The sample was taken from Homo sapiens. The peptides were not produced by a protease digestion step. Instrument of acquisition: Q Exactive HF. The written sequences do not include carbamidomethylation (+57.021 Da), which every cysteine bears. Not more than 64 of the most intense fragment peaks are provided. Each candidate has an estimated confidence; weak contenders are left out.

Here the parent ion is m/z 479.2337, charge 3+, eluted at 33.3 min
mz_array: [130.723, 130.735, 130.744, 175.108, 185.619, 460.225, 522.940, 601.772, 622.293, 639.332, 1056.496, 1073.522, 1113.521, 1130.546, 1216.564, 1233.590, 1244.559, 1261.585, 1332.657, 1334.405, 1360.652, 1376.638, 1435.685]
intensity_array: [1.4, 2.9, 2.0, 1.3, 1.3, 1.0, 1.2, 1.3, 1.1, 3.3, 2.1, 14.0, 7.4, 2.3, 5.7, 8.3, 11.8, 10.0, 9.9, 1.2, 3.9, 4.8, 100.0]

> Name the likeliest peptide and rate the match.
#1 RGRPGDRYDGMVG: 0.99

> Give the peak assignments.
175.108: y2+
185.619: b3++
639.332: b6+
1056.496: b9-NH3+
1073.522: b9+
1113.521: b10-NH3+
1130.546: b10+
1233.590: a11+
1244.559: b11-NH3+
1261.585: b11+
1332.657: a12+
1360.652: b12+
1435.685: prec+